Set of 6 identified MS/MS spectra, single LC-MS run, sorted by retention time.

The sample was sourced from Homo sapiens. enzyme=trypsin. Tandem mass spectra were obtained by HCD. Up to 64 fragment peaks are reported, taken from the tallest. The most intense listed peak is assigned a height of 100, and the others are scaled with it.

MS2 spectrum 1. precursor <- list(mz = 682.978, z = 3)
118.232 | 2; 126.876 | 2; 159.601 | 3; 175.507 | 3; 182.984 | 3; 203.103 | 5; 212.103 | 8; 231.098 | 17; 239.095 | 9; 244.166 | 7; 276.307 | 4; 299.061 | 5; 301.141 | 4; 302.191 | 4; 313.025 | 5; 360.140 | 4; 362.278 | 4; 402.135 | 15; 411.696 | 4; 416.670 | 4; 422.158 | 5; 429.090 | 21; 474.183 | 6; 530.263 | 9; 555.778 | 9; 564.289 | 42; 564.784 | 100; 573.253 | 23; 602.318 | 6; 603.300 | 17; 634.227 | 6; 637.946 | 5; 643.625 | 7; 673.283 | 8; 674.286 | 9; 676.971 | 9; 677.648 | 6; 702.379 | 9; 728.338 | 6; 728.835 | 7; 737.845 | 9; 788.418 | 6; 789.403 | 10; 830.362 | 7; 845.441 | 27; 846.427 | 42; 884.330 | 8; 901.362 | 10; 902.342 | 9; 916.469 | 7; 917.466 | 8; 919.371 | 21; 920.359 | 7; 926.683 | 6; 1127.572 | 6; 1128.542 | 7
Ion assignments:
ion	m/z
y2	244.166
y5	603.300
y6	702.379
y7	789.403
y8	846.427
y9	917.466
y11	1128.542
y11^2	564.784
y15^2	737.845
b2	231.098
b3	360.140
b4	474.183
b5	573.253
b9	919.371
y11-H2O^2	555.778
y15-H2O^2	728.835
b9-H2O	901.362
b9-NH3	902.342
a2	203.103
prec-H2O^3	676.971
internal PN	212.103
Sequence: TEENVSDGSPNAGSVEQ[+0.9840]TPK
Match confidence: good
Chemical formula: C82H131N23O38

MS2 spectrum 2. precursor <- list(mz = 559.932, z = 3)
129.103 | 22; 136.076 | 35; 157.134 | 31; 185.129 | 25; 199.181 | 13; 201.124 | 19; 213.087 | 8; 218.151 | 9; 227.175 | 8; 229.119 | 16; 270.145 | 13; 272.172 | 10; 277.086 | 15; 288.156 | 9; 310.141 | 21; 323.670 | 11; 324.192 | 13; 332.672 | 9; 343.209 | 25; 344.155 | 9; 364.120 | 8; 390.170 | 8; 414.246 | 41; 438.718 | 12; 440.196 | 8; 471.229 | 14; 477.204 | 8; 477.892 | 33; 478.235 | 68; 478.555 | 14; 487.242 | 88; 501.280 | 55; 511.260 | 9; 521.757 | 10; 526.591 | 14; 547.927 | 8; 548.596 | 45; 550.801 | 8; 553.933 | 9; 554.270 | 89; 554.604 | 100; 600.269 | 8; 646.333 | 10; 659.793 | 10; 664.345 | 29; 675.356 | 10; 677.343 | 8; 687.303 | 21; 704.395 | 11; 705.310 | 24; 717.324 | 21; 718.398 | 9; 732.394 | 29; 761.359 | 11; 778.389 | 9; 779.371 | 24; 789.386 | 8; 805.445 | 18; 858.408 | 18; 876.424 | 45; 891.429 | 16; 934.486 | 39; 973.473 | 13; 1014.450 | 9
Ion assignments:
ion	m/z
y2	272.172
y3	343.209
y4	414.246
y5	501.280
y6	664.345
y6^2	332.672
y7	779.371
y8	876.424
y8^2	438.718
y9	973.473
y9^2	487.242
b2	229.119
b6	705.310
b9	1014.450
y6-H2O	646.333
y6-H2O^2	323.670
y7-H2O	761.359
y8-H2O	858.408
y9-H2O^2	478.235
y10-H2O^2	521.757
y12-H2O^2	659.793
b3-H2O	324.192
b4-H2O	471.229
b5-H2O	600.269
b6-H2O	687.303
a2	201.124
prec-H2O^3	553.933
internal PD	213.087
internal M[+15.9949]E	277.086
internal PPD	310.141
internal M[+15.9949]ES	364.120
internal LM[+15.9949]E	390.170
internal LM[+15.9949]ES	477.204
immonium Y	136.076
Sequence: EVLM[+15.9949]ESPPDYSAAPR
Match confidence: firm
Chemical formula: C72H112N18O26S

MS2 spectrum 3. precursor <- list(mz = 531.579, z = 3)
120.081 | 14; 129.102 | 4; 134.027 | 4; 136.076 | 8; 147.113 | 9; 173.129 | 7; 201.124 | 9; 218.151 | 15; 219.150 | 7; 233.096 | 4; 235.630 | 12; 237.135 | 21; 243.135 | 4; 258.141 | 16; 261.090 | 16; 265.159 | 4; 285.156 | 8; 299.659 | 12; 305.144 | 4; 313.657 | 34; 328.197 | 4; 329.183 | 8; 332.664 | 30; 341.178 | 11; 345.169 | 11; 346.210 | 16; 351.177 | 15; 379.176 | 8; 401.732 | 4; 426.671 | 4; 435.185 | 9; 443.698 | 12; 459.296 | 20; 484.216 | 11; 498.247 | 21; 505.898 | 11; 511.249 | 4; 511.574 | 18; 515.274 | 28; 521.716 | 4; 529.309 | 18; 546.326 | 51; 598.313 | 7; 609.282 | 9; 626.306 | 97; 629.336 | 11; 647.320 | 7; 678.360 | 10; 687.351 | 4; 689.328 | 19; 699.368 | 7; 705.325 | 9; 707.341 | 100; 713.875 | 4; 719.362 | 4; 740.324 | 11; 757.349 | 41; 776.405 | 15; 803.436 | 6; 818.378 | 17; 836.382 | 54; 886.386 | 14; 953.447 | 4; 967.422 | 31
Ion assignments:
ion	m/z
y1	147.113
y2	218.151
y6	707.341
y7	836.382
y8	967.422
y8^2	484.216
b2	237.135
b3	351.177
b4	498.247
b5	626.306
b5^2	313.657
b6	757.349
b6^2	379.176
b7	886.386
b7^2	443.698
y1-H2O	129.102
y2-NH3	201.124
y3-H2O	329.183
y6-H2O	689.328
y6-H2O^2	345.169
y7-H2O	818.378
b5-NH3	609.282
b5-NH3^2	305.144
b6-NH3	740.324
b7-NH3^2	435.185
a5	598.313
internal ME-CO	233.096
internal LQ[+0.9840]	243.135
internal ME	261.090
immonium F	120.081
Sequence: VHNFQMEC[+57.0215]SLQ[+0.9840]AK
Match confidence: firm
Chemical formula: C67H105N19O22S2

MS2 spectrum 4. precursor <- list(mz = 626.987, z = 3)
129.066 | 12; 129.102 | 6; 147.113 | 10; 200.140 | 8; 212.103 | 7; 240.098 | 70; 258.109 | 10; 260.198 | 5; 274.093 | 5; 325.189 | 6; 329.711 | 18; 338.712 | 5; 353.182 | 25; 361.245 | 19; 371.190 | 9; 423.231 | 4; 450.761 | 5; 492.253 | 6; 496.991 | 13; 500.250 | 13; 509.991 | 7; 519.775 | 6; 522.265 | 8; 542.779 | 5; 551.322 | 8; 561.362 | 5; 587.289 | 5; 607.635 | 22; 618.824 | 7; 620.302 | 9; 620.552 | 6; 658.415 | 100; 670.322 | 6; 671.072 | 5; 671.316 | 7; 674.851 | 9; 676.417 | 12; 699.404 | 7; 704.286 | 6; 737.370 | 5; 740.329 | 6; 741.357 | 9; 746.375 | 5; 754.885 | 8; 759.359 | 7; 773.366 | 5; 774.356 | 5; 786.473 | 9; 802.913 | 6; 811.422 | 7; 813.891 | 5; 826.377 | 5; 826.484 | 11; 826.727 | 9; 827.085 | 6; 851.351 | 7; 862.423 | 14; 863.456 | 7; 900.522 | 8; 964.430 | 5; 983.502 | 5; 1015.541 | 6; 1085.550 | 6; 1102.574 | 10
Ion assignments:
ion	m/z
y1	147.113
y2	260.198
y3	361.245
y5	561.362
y6	658.415
y6^2	329.711
y7	786.473
y8	900.522
y8^2	450.761
y9	1015.541
y10	1102.574
y14^2	754.885
y15^2	811.422
b2	258.109
b3	371.190
y1-H2O	129.102
y10-NH3	1085.550
y14-NH3^2	746.375
y15-NH3^2	802.913
b2-H2O	240.098
b3-H2O	353.182
b4-H2O	500.250
b5-H2O	587.289
Sequence: [+42.0106]-SQIFSTASDNQPTVTIK
Match confidence: firm
Chemical formula: C81H131N21O30

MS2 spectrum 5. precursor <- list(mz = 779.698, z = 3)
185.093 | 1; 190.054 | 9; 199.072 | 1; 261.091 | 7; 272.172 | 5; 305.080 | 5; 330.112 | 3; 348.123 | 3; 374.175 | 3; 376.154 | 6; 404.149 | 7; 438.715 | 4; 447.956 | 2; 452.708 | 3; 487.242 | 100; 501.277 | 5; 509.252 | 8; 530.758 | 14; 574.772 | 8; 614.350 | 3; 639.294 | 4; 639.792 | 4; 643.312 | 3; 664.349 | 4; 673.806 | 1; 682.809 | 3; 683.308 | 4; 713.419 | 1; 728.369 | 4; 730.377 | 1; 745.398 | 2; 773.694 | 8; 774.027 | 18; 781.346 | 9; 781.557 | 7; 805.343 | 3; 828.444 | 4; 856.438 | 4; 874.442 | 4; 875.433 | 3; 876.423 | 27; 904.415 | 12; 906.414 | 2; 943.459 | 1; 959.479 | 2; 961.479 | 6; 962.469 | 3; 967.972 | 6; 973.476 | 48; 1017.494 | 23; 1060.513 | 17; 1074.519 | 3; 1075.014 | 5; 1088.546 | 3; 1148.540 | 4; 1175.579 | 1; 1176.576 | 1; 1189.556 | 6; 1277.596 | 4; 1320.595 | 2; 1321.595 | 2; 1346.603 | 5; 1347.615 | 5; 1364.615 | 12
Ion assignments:
ion	m/z
y2	272.172
y5	501.277
y6	664.349
y8	876.423
y8^2	438.715
y9	973.476
y9^2	487.242
y10	1060.513
y10^2	530.758
y11	1189.556
y12	1320.595
y20^2	1074.519
b1	190.054
b2	305.080
b3	404.149
b7	805.343
b8	904.415
b8^2	452.708
b9	1017.494
b9^2	509.252
b10	1148.540
b10^2	574.772
b11^2	639.294
b12	1364.615
b12^2	682.809
b12-H2O	1346.603
b12-H2O^2	673.806
a3	376.154
prec-H2O^3	773.694
prec-NH3^3	774.027
internal SP	185.093
internal ME	261.091
internal MES-H2O	330.112
internal MES	348.123
internal LME	374.175
b11^2 M+1	639.792
b12^2 M+1	683.308
y20^2 M+1	1075.014
y12 M+1	1321.595
b12-H2O M+1	1347.615
Sequence: [+42.0106]-M[+15.9949]DVGSKEVLMESPPDYSAAPR
Match confidence: firm
Chemical formula: C99H157N25O36S2

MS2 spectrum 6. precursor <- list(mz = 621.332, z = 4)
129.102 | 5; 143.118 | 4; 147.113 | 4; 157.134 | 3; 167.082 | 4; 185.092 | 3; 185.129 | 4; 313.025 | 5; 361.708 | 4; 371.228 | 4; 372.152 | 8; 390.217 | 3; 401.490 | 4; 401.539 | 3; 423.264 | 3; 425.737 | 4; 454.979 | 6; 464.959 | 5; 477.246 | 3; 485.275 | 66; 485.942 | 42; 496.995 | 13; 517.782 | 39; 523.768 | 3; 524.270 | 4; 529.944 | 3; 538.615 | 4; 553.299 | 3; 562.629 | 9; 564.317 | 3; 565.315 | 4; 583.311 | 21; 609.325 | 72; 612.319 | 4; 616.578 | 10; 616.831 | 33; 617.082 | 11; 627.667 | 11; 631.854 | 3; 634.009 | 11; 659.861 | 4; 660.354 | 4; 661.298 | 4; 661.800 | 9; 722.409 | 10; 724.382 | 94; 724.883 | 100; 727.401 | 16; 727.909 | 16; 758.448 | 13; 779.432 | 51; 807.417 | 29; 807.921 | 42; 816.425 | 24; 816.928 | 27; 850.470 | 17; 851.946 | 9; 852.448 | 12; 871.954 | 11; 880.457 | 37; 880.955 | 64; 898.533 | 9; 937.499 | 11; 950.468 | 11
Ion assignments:
ion	m/z
y1	147.113
y3	423.264
y5	609.325
y6	722.409
y6^2	361.708
y7	779.432
y7^2	390.217
y8	850.470
y8^2	425.737
y9	937.499
y10^2	517.782
b3	371.228
b5	583.311
b12^2	659.861
b13^2	724.382
b15^2	816.425
b16^2	851.946
b17^2	880.457
y1-H2O	129.102
b15-H2O^2	807.417
b15-NH3^2	807.921
prec-H2O^4	616.578
prec-NH3^4	616.831
internal PS-H2O	167.082
internal PS	185.092
prec-NH3^4 M+1	617.082
b13^2 M+1	724.883
b15^2 M+1	816.928
b16^2 M+1	852.448
b17^2 M+1	880.955
Sequence: KELPDPSQRPLGEPSAGLGEYLK with an M+1 precursor
Match confidence: good
Chemical formula: C110H177N29O36